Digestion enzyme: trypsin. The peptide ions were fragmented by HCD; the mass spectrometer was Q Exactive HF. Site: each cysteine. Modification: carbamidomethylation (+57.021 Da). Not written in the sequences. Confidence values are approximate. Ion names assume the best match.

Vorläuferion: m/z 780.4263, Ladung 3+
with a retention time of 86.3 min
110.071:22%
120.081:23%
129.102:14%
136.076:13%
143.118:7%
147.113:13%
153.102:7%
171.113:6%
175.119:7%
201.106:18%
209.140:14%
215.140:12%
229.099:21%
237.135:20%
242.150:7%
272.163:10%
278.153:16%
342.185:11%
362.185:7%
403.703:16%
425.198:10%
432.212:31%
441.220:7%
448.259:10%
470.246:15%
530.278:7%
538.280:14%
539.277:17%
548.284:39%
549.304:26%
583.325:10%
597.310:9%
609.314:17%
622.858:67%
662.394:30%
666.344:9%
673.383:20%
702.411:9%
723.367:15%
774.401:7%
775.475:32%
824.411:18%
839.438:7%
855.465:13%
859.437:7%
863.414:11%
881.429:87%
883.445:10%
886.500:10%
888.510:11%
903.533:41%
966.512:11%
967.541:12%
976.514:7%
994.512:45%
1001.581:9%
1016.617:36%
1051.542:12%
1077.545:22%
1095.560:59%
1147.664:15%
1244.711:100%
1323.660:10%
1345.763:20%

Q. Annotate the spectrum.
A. 110.071 = imm H; 129.102 = y1-18; 143.118 = int. GI-28; 147.113 = y1; 171.113 = int. GI; 201.106 = int. PM-28; 209.140 = a2; 215.140 = int. IT; 229.099 = int. PM; 237.135 = b2; 242.150 = int. LQ; 272.163 = int. TGI; 278.153 = y2; 342.185 = int. PML; 362.185 = b8^2; 403.703 = b9-18^2; 425.198 = b4; 432.212 = b10-18^2; 441.220 = b10^2; 448.259 = y4; 470.246 = int. PMLQ; 538.280 = b5; 539.277 = b12-18^2; 548.284 = b12^2; 549.304 = y5; 583.325 = int. PMLQL; 609.314 = b6; 622.858 = y11^2; 662.394 = y6; 666.344 = b7; 673.383 = y12^2; 723.367 = b8; 775.475 = y7; 824.411 = b9; 839.438 = b17^2; 863.414 = b10-18; 881.429 = b10; 886.500 = y8-17; 903.533 = y8; 994.512 = b11; 1016.617 = y9; 1077.545 = b12-18; 1095.560 = b12; 1147.664 = y10; 1244.711 = y11; 1323.660 = b14; 1345.763 = y12

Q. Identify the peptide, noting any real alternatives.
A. HVGMIAGGTGITPMLQLITAVMK
Match confidence: near certain